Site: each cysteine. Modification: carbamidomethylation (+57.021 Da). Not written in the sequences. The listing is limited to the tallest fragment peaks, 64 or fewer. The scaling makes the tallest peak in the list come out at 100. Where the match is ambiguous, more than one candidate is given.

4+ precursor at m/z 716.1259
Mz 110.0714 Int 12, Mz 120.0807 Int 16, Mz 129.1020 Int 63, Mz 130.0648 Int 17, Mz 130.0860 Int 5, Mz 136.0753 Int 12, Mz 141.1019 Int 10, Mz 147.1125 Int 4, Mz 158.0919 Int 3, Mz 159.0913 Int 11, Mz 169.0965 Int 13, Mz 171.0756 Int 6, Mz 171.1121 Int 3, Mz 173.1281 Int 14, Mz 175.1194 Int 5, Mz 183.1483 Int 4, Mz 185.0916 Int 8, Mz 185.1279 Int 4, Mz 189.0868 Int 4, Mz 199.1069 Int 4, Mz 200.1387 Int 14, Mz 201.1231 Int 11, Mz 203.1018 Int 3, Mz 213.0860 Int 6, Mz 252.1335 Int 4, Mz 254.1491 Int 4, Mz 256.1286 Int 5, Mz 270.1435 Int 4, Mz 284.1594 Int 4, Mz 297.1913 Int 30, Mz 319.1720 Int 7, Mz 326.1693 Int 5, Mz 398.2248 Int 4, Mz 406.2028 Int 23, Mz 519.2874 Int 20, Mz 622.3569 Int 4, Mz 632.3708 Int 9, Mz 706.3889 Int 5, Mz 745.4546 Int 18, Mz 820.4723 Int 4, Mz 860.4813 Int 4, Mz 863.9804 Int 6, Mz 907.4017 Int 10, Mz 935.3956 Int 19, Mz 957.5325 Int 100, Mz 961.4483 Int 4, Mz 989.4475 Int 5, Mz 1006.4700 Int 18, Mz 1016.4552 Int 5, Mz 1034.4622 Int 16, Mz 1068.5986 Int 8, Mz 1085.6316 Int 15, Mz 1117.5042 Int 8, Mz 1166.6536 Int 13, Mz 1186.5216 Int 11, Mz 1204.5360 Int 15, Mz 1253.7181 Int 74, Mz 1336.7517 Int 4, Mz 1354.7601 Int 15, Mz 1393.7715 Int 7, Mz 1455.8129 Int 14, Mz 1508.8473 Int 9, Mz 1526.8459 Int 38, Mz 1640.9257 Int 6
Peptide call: GTLEGHN(-nh3)GWVTSLATTPAKPDLLLSGSR (likely)
Measured neutral mass: 2860.474 Da
Ion assignments:
110.0714 → immonium H
141.1019 → int PA-CO
158.0919 → y1-NH3+
159.0913 → immonium W
169.0965 → int PA
171.0756 → int TS-H2O
171.1121 → int TP-CO
173.1281 → int VT-CO
175.1194 → y1+
185.0916 → int PD-CO
185.1279 → int LA
189.0868 → int TS
199.1069 → int TP
200.1387 → int AK
201.1231 → int VT
203.1018 → int TT
213.0860 → int PD
252.1335 → int TPA-H2O
254.1491 → b3-H2O+
270.1435 → int TPA
297.1913 → int PAK
319.1720 → y3+
326.1693 → int PDL
406.2028 → y4+
519.2874 → y5+
622.3569 → int PAKPDL
632.3708 → y6+
745.4546 → y7+
820.4723 → y16++
860.4813 → y8+
863.9804 → y17++
907.4017 → a9+
935.3956 → b9+
957.5325 → y9+
1006.4700 → a10+
1016.4552 → b10-H2O+
1034.4622 → b10+
1068.5986 → y10-NH3+
1085.6316 → y10+
1117.5042 → b11-H2O+
1204.5360 → b12-H2O+
1253.7181 → y12+
1336.7517 → y13-H2O+
1354.7601 → y13+
1455.8129 → y14+
1508.8473 → y15-H2O+
1526.8459 → y15+

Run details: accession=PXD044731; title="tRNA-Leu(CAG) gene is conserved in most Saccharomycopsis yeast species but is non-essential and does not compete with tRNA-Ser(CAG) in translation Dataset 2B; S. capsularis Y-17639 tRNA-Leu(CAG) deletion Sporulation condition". Taxonomy: Saccharomycopsis capsularis. Cells scraped from YM agar after 24 days; Preomics iST lysis, LysC/trypsin digestion, optional iST fractionation; C18 nanoLC (60 or 180 min gradient) on Q Exactive, data-dependent top-12 HCD. Sample conditions: strain: NRRL Y-17639; genotype: tRNA-Leu(CAG) deletion; material: cells; treatment: sporulation condition; medium: YM agar; time: 24 days at 25 °C. Digestion protease: trypsin. The mass spectrometer used for acquisition was Q Exactive. The software merged each recognised isotope cluster into one peak at charge 1.